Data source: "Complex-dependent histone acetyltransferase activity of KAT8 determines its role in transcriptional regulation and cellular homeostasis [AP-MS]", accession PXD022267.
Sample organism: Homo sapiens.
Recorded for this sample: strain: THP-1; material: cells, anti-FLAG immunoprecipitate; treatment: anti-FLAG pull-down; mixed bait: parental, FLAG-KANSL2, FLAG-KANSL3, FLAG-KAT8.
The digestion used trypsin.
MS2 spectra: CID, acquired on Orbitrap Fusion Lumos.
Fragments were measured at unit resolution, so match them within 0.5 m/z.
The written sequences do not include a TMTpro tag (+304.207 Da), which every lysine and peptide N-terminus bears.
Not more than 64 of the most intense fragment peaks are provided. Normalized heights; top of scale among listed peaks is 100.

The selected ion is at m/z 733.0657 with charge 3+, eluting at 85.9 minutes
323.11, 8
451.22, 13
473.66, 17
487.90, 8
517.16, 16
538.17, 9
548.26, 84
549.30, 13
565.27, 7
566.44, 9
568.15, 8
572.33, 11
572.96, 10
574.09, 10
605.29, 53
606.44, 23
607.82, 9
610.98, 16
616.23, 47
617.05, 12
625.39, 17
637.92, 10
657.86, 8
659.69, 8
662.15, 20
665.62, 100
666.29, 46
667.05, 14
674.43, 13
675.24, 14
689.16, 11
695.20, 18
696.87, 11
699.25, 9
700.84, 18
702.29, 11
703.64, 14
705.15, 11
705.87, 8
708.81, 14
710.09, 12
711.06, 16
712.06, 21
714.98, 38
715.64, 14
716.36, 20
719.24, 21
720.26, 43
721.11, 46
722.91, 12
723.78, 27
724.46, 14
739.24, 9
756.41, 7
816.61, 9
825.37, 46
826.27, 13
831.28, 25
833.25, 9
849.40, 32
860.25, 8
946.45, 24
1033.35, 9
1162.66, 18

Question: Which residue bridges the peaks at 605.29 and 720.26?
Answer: Delta = 114.97; match: aspartate (D) (residue mass 115.03).

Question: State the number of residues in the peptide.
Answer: 15 residues long.

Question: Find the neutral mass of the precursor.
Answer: 2196.175 Da, the result of (m/z minus 1.00728) times 3.

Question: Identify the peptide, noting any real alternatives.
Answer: DSVINLSESVEDGPK
How sure: 99%

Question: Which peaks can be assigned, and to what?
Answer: 548.26 y2 | 605.29 y3 | 616.23 b9-H2O(2+) | 825.37 b13(2+) | 720.26 y4 | 849.40 y5 | 946.45 b6 | 606.44 y3 13C | 719.24 b4 | 1162.66 b8 | 625.39 b9(2+) | 517.16 b7(2+) | 675.24 b10(2+) | 549.30 y2 13C | 451.22 y1 | 739.24 b11(2+)